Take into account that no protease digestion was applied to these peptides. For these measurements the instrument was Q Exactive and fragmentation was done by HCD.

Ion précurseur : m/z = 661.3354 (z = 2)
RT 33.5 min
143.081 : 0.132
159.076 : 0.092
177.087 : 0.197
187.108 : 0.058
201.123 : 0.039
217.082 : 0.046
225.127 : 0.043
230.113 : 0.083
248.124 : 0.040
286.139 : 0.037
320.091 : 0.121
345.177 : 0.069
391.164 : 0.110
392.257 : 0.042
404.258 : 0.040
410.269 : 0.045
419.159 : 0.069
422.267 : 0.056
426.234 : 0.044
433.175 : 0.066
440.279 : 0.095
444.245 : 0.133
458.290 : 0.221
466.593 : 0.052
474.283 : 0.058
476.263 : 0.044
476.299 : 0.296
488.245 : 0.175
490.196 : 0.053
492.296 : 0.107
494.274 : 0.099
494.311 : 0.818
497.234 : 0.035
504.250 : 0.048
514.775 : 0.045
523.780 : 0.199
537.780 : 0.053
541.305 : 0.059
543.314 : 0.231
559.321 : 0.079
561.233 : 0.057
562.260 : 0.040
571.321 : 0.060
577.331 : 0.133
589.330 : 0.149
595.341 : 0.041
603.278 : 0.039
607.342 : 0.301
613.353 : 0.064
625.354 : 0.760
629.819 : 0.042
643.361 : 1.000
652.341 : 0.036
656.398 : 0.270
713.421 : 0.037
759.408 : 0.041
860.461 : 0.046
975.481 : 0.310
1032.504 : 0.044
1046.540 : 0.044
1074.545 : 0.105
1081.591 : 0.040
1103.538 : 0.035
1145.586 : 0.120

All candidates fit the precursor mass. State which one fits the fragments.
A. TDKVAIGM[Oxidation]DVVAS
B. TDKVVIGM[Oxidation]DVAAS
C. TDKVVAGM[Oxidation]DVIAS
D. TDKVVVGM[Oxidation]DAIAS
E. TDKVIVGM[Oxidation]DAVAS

Candidate B.

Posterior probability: 99%
Interpreted peaks: 177.087 y2; 248.124 y3; 217.082 b2; 345.177 b3; 444.245 b4; 543.314 b5; 656.398 b6; 713.421 b7; 860.461 b8; 975.481 b9; 488.245 b9^2; 1074.545 b10; 537.780 b10^2; 1145.586 b11; 159.076 y2-18; 230.113 y3-18; 426.234 b4-18; 1081.591 b11-64; 286.139 int(DVA); 320.091 int(GM[Oxidation]D); 419.159 int(GM[Oxidation]DV); 433.175 int(IGM[Oxidation]D)